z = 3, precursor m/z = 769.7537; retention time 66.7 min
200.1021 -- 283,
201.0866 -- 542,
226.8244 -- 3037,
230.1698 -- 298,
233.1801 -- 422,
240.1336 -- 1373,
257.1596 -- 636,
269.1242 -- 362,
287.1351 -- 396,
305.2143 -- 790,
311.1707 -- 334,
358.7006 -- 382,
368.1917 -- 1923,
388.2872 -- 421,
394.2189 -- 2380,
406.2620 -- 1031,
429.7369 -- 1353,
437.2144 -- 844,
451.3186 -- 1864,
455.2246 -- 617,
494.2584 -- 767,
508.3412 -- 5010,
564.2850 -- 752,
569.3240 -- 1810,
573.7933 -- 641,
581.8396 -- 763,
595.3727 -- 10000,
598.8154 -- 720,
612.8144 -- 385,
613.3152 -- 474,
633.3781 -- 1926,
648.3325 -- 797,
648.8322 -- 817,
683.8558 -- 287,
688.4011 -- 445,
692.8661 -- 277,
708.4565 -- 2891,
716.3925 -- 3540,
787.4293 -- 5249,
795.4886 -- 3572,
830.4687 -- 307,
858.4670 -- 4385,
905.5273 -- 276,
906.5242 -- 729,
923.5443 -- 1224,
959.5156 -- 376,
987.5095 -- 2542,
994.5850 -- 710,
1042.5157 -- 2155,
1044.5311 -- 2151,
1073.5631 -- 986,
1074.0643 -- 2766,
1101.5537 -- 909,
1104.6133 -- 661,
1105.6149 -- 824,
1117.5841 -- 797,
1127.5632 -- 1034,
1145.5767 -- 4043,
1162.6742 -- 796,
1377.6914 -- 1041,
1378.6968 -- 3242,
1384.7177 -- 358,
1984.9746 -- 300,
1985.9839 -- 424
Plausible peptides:
- (+304.21)-TYFAAEGTPAAQSLSGK(+304.21): secure
Theoretical neutral mass: 2306.2404 Da | Mass error: -0.5 ppm | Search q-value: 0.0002 | From protein: Cell wall surface anchor family protein (Bd2439, Q6MKF5) | Position in protein: 747-763 | Order taken from the database: P9-A10
Assignments:
200.1021 -- 283 = AQ internal,
201.0866 -- 542 = AE internal,
226.8244 -- 3037 = unknown,
230.1698 -- 298 = unknown,
233.1801 -- 422 = unknown,
240.1336 -- 1373 = PAA internal,
257.1596 -- 636 = unknown,
269.1242 -- 362 = AQS-H2O internal,
287.1351 -- 396 = AQS internal,
305.2143 -- 790 = intact tag,
311.1707 -- 334 = unknown,
358.7006 -- 382 = unknown,
368.1917 -- 1923 = PAAQ internal,
388.2872 -- 421 = unknown,
394.2189 -- 2380 = unknown,
406.2620 -- 1031 = b1+,
429.7369 -- 1353 = unknown,
437.2144 -- 844 = unknown,
451.3186 -- 1864 = y1+,
455.2246 -- 617 = PAAQS internal,
494.2584 -- 767 = unknown,
508.3412 -- 5010 = y2+,
564.2850 -- 752 = unknown,
569.3240 -- 1810 = b2+,
573.7933 -- 641 = unknown,
581.8396 -- 763 = y9++,
595.3727 -- 10000 = y3+,
598.8154 -- 720 = unknown,
612.8144 -- 385 = unknown,
613.3152 -- 474 = unknown,
633.3781 -- 1926 = unknown,
648.3325 -- 797 = unknown,
648.8322 -- 817 = unknown,
683.8558 -- 287 = unknown,
688.4011 -- 445 = a3+,
692.8661 -- 277 = unknown,
708.4565 -- 2891 = y4+,
716.3925 -- 3540 = b3+,
787.4293 -- 5249 = b4+,
795.4886 -- 3572 = y5+,
830.4687 -- 307 = a5+,
858.4670 -- 4385 = b5+,
905.5273 -- 276 = unknown,
906.5242 -- 729 = y6-NH3+,
923.5443 -- 1224 = y6+,
959.5156 -- 376 = a6+,
987.5095 -- 2542 = b6+,
994.5850 -- 710 = y7+,
1042.5157 -- 2155 = unknown,
1044.5311 -- 2151 = b7+,
1073.5631 -- 986 = unknown,
1074.0643 -- 2766 = unknown,
1101.5537 -- 909 = unknown,
1104.6133 -- 661 = unknown,
1105.6149 -- 824 = unknown,
1117.5841 -- 797 = a8+,
1127.5632 -- 1034 = b8-H2O+,
1145.5767 -- 4043 = b8+,
1162.6742 -- 796 = y9+,
1377.6914 -- 1041 = unknown,
1378.6968 -- 3242 = unknown,
1384.7177 -- 358 = unknown,
1984.9746 -- 300 = unknown,
1985.9839 -- 424 = unknown

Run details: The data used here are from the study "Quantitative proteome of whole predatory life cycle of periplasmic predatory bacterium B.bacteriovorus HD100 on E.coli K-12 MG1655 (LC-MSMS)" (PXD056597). Derived from Bdellovibrio bacteriovorus HD100. Conditions of this sample: strain: HD100 and K-12 MG1655; material: cell pellet; genotype: wild type; medium: Ca/HEPES buffer. Digested with trypsin. MS used: Orbitrap Fusion Lumos.